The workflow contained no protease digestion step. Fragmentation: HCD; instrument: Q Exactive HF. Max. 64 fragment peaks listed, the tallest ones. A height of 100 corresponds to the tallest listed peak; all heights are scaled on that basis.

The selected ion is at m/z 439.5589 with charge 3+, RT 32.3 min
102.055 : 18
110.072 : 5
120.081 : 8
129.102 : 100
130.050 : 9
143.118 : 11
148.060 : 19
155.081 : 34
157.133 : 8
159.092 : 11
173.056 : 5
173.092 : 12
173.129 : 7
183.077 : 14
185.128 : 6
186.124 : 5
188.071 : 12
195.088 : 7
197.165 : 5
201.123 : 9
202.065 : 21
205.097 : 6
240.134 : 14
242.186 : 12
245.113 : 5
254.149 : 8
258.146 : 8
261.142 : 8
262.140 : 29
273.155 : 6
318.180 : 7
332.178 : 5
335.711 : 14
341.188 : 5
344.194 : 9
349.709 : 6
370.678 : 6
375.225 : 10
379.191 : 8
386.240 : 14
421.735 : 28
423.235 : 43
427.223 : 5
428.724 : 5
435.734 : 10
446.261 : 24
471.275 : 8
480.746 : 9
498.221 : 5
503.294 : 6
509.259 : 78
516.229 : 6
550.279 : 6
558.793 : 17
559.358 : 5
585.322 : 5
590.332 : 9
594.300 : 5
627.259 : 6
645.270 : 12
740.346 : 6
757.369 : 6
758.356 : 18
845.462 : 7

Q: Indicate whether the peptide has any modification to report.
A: Modifications to report: none.

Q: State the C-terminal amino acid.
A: Glutamate [E].

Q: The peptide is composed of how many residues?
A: Number of residues: 11.

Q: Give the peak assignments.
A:
y8(2+) 509.259
y6(2+) 423.235
y1 148.060
a1 102.055
y9(2+) 558.793
b2-H2O 183.077
a2 173.092
imm W 159.092
y1-H2O 130.050
y7(2+) 480.746
y2 261.142
y6 845.462
y9-NH3(2+) 550.279
WRKN internal 585.322

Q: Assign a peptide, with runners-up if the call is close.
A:
- EAVGDWRKNIE (99%)

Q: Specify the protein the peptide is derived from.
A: Troponin I (B9VJM2), residues 149 to 159.

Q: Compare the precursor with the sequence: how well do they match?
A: Expected m/z 439.5580; deviation +2.1 ppm.

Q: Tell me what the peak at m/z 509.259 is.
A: m/z 509.259 is due to y8(2+), that is, the last 8 residues (GDWRKNIE), charge 2+.